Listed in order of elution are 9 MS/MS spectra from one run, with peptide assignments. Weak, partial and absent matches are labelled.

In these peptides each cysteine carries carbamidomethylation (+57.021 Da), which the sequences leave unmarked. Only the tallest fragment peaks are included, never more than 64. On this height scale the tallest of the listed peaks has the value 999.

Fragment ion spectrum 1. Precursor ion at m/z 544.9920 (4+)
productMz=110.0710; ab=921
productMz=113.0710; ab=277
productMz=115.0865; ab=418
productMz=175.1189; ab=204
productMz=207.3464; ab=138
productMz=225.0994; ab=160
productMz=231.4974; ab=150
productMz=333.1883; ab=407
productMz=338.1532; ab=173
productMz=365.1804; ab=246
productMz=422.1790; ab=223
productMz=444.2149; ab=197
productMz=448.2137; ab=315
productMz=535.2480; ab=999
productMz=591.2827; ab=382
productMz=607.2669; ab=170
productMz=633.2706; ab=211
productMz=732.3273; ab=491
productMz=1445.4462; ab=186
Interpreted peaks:
y1 +R	175.1189
y3 +AS	333.1883
y4 +D	448.2137
y5 +S	535.2480
internal HS	225.0994
immonium H	110.0710
What it could be:
1. SGHSGSHHSHTTSQ(+0.98)GRSDASR [0.85]
Calculated mass: 2175.9390 Da; Share of listed intensity explained: 48%; Protein match: Filaggrin (FLG, P20930); Measured neutral mass: 2175.939 Da

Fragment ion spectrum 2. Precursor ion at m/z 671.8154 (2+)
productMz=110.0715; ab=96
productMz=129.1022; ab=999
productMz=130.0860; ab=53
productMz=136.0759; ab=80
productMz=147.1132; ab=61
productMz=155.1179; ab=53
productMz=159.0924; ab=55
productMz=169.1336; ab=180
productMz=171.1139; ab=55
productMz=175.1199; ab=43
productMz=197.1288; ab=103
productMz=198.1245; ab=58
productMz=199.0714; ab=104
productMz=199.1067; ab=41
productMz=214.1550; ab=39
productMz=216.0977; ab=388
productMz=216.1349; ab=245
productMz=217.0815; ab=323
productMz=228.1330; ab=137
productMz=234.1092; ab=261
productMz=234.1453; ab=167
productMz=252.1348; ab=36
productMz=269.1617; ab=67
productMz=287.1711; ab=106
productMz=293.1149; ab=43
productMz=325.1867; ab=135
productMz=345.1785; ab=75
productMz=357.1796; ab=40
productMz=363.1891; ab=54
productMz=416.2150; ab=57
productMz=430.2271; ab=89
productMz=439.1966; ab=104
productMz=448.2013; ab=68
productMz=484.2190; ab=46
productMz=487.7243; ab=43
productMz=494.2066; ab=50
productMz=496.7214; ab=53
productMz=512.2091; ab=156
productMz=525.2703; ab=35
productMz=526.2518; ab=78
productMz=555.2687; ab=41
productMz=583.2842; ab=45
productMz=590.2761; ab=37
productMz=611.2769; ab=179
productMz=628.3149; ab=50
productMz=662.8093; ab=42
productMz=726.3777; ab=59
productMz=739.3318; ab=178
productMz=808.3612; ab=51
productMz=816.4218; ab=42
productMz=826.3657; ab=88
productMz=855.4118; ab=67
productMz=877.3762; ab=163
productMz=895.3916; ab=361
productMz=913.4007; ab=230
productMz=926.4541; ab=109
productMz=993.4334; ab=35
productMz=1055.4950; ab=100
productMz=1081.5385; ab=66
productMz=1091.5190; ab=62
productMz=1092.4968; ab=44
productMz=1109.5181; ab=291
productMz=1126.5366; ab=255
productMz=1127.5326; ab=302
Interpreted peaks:
y2 +QS	234.1092
y4 +PV	430.2271
y10	1055.4950
y11 +A	1126.5366
b2 +DT	217.0815
b5 +ASH	512.2091
b6 +V	611.2769
b7 +Q	739.3318
b8 +S	826.3657
b9 +S	913.4007
b11 +PV	1109.5181
b11²⁺	555.2687
y2-H2O	216.0977
b2-H2O	199.0714
b5-H2O	494.2066
b8-H2O	808.3612
b9-H2O	895.3916
b9-H2O²⁺	448.2013
b10-NH3	993.4334
b10-H2O²⁺	496.7214
b11-H2O	1091.5190
b11-NH3	1092.4968
a6	583.2842
prec-H2O²⁺	662.8093
internal PV-CO	169.1336
internal PV	197.1288
internal VQ	228.1330
internal PVQ	325.1867
immonium H	110.0715
y11 13C	1127.5326
What it could be:
1. DTASHVQSSPVQS [0.99]
Calculated mass: 1341.6161 Da; Share of listed intensity explained: 57%; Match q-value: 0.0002; Protein match: Filaggrin (FLG, P20930); Measured neutral mass: 1341.616 Da

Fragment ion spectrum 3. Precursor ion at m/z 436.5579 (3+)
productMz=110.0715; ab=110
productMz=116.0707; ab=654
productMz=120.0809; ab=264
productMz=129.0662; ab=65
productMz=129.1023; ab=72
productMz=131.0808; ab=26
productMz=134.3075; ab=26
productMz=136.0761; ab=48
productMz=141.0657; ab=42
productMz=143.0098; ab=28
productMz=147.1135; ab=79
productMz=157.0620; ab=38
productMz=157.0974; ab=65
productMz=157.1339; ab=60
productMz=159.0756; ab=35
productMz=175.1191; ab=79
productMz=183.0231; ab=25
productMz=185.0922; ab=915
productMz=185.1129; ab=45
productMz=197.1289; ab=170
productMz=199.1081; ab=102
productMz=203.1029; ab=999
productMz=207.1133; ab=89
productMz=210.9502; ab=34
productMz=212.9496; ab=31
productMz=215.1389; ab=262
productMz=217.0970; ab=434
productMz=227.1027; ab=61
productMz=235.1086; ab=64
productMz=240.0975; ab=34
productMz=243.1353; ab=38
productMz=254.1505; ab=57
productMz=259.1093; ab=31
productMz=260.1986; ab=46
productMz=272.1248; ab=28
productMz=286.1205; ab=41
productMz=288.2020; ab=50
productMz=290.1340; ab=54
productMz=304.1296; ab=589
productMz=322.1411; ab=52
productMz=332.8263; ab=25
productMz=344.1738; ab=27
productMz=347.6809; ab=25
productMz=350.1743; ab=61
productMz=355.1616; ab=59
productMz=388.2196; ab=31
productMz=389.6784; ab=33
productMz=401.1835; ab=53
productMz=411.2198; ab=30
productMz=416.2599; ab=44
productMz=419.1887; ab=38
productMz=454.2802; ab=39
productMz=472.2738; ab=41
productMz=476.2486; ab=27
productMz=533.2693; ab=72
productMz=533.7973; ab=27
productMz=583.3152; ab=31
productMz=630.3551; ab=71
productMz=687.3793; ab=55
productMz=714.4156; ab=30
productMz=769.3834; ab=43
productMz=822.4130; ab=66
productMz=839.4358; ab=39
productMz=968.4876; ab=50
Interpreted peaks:
y1 +K	147.1135
y2 +L	260.1986
y4 +GH	454.2802
y5 +E	583.3152
y7 +QQ	839.4358
y8 +E	968.4876
y9²⁺ +P	533.2693
b2 +EL	243.1353
y1-H2O	129.1023
y6-NH3²⁺	347.6809
y7-NH3	822.4130
y7-H2O²⁺	411.2198
a2	215.1389
immonium H	110.0715
What it could be:
1. ELPEQQEGHLK [0.90]
Calculated mass: 1306.6517 Da; Share of listed intensity explained: 14%; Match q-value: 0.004; Protein match: Involucrin (IVL, P07476); Measured neutral mass: 1306.652 Da

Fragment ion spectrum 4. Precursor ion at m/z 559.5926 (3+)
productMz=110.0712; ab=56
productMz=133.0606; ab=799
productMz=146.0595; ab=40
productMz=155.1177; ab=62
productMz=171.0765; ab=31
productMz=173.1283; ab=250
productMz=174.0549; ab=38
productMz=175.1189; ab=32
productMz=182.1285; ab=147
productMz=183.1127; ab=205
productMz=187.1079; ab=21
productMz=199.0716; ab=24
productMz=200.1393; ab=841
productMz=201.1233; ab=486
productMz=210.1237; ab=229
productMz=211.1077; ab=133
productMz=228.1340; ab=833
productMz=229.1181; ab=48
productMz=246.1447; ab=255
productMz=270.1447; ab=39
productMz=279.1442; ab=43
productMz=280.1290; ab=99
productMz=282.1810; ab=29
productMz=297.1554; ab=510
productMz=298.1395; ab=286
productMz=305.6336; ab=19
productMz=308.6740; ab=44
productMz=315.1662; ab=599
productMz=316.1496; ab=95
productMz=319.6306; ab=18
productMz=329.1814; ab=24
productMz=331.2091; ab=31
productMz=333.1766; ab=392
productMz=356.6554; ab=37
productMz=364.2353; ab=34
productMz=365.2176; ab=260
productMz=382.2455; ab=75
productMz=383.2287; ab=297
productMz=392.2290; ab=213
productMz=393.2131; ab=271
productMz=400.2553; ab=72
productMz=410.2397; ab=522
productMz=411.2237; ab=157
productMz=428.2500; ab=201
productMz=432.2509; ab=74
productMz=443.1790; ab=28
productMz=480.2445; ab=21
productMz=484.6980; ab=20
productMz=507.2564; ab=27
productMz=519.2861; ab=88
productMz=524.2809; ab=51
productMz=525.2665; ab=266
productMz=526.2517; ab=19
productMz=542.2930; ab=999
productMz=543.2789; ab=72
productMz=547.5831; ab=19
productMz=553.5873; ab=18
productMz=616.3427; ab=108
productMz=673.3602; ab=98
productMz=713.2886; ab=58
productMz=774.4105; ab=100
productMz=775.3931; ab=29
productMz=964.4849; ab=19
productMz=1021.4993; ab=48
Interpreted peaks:
y1 +R	175.1189
y3 +GV	331.2091
y4 +T	432.2509
y5 +S	519.2861
y6 +P	616.3427
y6²⁺	308.6740
y7 +G	673.3602
y8 +T	774.4105
y9 +W(+3.99)	964.4849
y10 +G	1021.4993
b7	713.2886
b2-NH3	199.0716
b6-H2O²⁺	319.6306
b8-H2O²⁺	443.1790
prec-H2O³⁺	553.5873
immonium H	110.0712
What it could be:
1. QSESSHGW(+3.99)TGPSTGVR [0.40]
Measured neutral mass: 1675.756 Da

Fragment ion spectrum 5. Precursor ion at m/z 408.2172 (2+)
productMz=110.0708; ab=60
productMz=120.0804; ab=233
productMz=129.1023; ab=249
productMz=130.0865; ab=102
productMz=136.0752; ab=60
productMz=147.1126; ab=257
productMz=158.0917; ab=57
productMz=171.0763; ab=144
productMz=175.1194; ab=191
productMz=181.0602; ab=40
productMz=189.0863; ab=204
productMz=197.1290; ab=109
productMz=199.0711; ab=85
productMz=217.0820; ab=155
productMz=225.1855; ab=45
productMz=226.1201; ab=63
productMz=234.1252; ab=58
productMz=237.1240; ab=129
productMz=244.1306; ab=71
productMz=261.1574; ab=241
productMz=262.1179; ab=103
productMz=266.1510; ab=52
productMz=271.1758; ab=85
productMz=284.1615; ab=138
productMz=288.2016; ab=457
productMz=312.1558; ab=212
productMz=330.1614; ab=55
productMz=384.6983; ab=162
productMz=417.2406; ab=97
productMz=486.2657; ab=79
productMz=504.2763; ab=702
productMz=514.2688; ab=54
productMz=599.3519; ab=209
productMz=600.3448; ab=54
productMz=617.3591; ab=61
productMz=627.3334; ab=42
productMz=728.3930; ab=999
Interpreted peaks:
y1 +R	175.1194
y2 +L	288.2016
y3 +E	417.2406
y4 +S	504.2763
y5 +I	617.3591
y6 +E(-18.01)	728.3930
b2 +SE(-18.01)	199.0711
b3 +I	312.1558
y1-NH3	158.0917
y2-NH3	271.1758
y4-H2O	486.2657
y4-NH3²⁺	244.1306
y5-H2O	599.3519
b2-H2O	181.0602
a2	171.0763
a3	284.1615
internal SE-CO	189.0863
internal SE	217.0820
What it could be:
1. SE(-18.01)ISELR [0.50]
2. S(-18.01)EISELR [0.25]
3. SEIS(-18.01)ELR [0.10]
Measured neutral mass: 814.420 Da

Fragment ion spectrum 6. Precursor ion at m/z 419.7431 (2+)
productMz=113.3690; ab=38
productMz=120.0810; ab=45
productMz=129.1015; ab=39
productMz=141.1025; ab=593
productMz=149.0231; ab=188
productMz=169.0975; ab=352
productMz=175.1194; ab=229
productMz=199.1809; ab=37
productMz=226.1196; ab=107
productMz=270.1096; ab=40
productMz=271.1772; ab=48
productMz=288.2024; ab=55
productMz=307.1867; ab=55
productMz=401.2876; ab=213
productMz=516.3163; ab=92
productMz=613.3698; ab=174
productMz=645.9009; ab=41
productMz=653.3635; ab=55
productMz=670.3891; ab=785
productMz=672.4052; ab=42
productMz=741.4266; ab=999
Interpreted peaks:
y1 +R	175.1194
y2 +L	288.2024
y3 +I	401.2876
y4 +D	516.3163
y5 +P	613.3698
y5²⁺	307.1867
y6 +G	670.3891
y7 +A	741.4266
b2 +PA	169.0975
b3 +G	226.1196
y2-NH3	271.1772
y6-NH3	653.3635
a2	141.1025
internal GPD	270.1096
What it could be:
1. PAGPDILR [0.99]
Calculated mass: 837.4709 Da; Share of listed intensity explained: 90%; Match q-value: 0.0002; Protein match: Protein MAL2 (MAL2, Q969L2); Measured neutral mass: 837.472 Da

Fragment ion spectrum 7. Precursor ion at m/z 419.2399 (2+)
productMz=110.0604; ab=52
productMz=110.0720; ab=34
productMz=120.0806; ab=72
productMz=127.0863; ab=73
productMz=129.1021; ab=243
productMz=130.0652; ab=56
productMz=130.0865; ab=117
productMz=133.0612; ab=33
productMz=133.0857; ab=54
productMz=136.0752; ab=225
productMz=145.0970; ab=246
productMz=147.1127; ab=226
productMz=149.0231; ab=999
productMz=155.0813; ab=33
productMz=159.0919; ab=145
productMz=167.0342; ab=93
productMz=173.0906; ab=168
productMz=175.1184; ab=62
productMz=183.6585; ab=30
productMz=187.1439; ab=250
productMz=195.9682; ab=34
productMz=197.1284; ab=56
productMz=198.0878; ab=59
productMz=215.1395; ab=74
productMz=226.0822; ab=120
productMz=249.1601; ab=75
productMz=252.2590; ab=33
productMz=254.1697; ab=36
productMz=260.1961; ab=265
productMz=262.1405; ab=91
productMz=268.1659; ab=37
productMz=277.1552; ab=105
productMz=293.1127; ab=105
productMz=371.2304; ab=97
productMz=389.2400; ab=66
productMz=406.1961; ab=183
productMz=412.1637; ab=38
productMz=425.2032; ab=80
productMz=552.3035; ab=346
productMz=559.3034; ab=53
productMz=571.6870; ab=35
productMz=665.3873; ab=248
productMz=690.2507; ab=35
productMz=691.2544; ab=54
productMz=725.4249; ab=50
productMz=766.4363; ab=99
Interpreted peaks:
y1 +K	147.1127
y2 +L	260.1961
y3 +E	389.2400
y4 +Y	552.3035
y5 +I	665.3873
y6 +T	766.4363
b2 +AT	173.0906
y1-H2O	129.1021
y1-NH3	130.0865
y3-H2O	371.2304
b2-H2O	155.0813
b3-H2O	268.1659
a2	145.0970
internal IYE	406.1961
immonium Y	136.0752
What it could be:
1. ATIYELK [0.99]
Calculated mass: 836.4644 Da; Share of listed intensity explained: 46%; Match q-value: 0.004; Protein match: Neutrophil gelatinase-associated lipocalin (LCN2, P80188); Measured neutral mass: 836.465 Da

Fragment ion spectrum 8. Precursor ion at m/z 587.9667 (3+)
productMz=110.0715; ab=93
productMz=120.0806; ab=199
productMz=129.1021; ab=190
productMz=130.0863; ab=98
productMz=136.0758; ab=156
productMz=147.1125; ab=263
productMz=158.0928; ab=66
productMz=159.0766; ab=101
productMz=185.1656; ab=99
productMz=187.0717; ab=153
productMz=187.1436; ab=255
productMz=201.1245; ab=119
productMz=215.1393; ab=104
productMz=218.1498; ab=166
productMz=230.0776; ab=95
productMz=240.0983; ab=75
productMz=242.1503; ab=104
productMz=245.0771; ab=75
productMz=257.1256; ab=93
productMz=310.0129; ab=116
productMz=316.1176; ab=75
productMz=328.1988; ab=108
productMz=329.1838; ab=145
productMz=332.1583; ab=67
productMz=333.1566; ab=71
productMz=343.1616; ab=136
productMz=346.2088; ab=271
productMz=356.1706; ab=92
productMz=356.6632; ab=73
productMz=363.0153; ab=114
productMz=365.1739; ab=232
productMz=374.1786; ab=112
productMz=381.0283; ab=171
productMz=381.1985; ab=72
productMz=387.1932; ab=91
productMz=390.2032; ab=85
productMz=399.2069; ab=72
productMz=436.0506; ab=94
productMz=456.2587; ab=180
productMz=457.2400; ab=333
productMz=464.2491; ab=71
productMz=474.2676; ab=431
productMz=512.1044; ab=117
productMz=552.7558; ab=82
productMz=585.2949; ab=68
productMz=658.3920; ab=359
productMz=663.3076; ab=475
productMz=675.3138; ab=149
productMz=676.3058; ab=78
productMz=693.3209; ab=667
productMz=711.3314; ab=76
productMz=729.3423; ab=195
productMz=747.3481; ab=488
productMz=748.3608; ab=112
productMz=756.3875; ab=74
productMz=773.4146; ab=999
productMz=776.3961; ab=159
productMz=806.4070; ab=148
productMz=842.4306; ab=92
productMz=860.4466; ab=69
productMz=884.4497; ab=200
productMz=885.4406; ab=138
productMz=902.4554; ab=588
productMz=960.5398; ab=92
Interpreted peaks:
y1 +K	147.1125
y2 +A	218.1498
y3 +Q	346.2088
y4 +Q	474.2676
y6 +AL	658.3920
y7 +D	773.4146
y8 +E	902.4554
b5	747.3481
b5²⁺	374.1786
b8²⁺ +LED	552.7558
y1-H2O	129.1021
y1-NH3	130.0863
y2-NH3	201.1245
y3-H2O	328.1988
y3-NH3	329.1838
y4-H2O	456.2587
y4-NH3	457.2400
y7-NH3	756.3875
y8-H2O	884.4497
y8-NH3	885.4406
b5-H2O	729.3423
b5-H2O²⁺	365.1739
b6-H2O	842.4306
internal DA-CO	159.0766
internal DA	187.0717
internal ND	230.0776
internal LQ	242.1503
internal ED	245.0771
internal QQ	257.1256
internal LND	343.1616
What it could be:
1. NK(+162.05)LNDLEDALQQAK [0.75]
Measured neutral mass: 1760.878 Da

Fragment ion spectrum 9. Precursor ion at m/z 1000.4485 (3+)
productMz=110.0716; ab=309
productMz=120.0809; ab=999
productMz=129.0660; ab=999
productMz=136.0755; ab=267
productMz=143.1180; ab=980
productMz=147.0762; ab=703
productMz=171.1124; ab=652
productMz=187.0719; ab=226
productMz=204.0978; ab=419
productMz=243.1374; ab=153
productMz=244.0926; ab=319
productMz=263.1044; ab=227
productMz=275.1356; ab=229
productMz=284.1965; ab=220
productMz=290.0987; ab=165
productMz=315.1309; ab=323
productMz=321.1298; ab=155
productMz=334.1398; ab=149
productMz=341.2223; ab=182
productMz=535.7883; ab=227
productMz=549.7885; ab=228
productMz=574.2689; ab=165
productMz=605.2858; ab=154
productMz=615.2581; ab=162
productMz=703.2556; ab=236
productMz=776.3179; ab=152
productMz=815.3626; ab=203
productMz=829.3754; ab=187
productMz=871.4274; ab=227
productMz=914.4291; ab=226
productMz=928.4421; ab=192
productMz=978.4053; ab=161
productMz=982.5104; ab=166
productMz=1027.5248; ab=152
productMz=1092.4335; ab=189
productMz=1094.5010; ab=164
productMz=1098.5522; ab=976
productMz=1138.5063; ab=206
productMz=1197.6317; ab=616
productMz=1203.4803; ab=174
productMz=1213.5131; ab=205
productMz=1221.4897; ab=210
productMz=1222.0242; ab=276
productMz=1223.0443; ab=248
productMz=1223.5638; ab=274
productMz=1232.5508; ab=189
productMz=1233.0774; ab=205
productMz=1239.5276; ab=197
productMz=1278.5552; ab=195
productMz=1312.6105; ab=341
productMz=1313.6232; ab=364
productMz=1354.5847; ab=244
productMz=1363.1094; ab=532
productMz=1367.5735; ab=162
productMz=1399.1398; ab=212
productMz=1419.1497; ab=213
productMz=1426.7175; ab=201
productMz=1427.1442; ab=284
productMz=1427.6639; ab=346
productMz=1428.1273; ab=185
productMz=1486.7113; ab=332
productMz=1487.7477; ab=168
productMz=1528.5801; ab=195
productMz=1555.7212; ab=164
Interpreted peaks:
y2 +AG	147.0762
y3 +G	204.0978
y4 +A	275.1356
b2 +GI	171.1124
b3 +L	284.1965
b4 +G	341.2223
b8	871.4274
b10 +QV	1098.5522
b10²⁺	549.7885
b11 +V	1197.6317
b14 +SSD	1486.7113
b20²⁺	1094.5010
b25²⁺	1363.1094
b27²⁺ +AG	1427.1442
y2-H2O	129.0660
y24-H2O²⁺	1239.5276
b23-H2O²⁺	1223.0443
b23-NH3²⁺	1223.5638
b25-NH3²⁺	1354.5847
a2	143.1180
internal DA	187.0719
internal DAG	244.0926
internal DF	263.1044
internal SSD	290.0987
internal DAGA	315.1309
internal FDA	334.1398
immonium H	110.0716
immonium F	120.0809
immonium Y	136.0755
What it could be:
1. GILGYTEHQVVSSDFNSDTHSSTFDAGAG [0.90]
Calculated mass: 2998.3217 Da; Share of listed intensity explained: 62%; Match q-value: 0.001; Protein match: Glyceraldehyde-3-phosphate dehydrogenase (GAPDH, P04406); Measured neutral mass: 2998.324 Da

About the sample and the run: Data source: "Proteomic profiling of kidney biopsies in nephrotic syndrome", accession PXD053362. Species sampled: Homo sapiens. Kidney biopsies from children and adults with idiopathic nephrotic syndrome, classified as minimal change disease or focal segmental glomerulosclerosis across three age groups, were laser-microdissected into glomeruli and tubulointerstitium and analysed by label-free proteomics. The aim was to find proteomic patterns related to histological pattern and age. Conditions of this sample: material: laser-microdissected kidney biopsy tissue (FFPE); clinical group: idiopathic nephrotic syndrome. The peptides come from proteins digested with trypsin. The instrument in this experiment was Orbitrap Exploris 480; ions were fragmented by HCD.